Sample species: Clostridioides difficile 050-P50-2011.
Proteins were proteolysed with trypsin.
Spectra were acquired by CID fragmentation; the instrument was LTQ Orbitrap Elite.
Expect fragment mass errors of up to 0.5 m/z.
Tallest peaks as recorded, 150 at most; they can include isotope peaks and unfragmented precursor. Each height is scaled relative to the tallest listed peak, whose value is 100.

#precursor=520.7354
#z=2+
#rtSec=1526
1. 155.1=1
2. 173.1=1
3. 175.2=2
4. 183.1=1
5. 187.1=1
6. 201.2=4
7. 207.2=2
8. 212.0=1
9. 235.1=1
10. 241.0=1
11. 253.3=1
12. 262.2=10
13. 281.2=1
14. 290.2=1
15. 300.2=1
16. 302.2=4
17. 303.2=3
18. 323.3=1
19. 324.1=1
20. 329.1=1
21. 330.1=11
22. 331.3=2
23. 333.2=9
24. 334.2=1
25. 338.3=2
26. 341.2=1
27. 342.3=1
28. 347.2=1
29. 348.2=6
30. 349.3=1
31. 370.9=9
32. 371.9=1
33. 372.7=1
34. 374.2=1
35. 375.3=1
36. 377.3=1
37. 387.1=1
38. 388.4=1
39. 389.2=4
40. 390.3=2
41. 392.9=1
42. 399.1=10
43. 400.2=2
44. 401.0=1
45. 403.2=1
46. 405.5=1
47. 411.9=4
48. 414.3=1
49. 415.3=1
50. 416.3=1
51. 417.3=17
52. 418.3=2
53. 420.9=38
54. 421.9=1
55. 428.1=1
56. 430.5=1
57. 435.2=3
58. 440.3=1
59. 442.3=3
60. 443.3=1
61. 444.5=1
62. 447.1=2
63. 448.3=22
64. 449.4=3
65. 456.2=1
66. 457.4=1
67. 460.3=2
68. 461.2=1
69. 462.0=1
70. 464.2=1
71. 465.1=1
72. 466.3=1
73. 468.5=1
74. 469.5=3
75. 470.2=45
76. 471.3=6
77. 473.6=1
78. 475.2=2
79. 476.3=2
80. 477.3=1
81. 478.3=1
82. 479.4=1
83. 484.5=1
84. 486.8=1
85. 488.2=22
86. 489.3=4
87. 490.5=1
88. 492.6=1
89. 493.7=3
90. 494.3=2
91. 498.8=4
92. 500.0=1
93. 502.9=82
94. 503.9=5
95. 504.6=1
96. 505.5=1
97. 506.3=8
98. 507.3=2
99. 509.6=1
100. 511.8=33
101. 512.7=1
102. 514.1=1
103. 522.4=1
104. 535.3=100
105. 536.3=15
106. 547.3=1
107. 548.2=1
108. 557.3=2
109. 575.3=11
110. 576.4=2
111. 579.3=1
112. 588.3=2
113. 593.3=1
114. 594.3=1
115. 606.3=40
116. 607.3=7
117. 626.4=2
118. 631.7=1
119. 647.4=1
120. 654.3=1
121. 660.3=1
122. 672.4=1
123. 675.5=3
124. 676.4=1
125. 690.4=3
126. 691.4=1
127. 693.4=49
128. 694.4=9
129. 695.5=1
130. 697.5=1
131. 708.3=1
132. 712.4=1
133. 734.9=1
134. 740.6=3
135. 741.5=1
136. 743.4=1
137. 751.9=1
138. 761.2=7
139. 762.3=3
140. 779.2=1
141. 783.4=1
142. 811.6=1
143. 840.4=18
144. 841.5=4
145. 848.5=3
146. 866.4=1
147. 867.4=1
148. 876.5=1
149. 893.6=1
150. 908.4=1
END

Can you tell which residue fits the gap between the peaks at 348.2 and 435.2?
Difference 87.0, in line with serine (S) (residue mass 87.0).

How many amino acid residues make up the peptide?
10 amino acid residues.

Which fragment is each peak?
y2+ +SR	262.2
y3+ +A	333.2
y4+ +D	448.3
y5+ +S	535.3
y6+ +A	606.3
y7+ +S	693.4
y8+ +F	840.4
y8++	420.9
b2+ +EA	201.2
b3+ +F	348.2
b4+ +S	435.2
b5+ +A	506.3
y6-H2O+	588.3
b3-H2O+	330.1
b4-H2O+	417.3
b5-H2O+	488.2
b6-H2O+	575.3
b7-H2O+	690.4
b8-H2O+	761.2
b9-H2O+	848.5
p-H2O++	511.8
b4-H2O+ isotope	418.3
y4+ isotope	449.4
b5-H2O+ isotope	489.3
b5+ isotope	507.3
y5+ isotope	536.3
b6-H2O+ isotope	576.4
y6+ isotope	607.3
b7-H2O+ isotope	691.4
y7+ isotope	694.4
b8-H2O+ isotope	762.3
y8+ isotope	841.5

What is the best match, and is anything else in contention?
EAFSASDASR
ID confidence: 99%

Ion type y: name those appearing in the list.
y2, y3, y4, y5, y6, y7 and y8.

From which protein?
Na+/H+ antiporter NhaC family protein (KRQ00_001146, A0A9P4D924), residues 348 to 357 (shared; other genes: 2).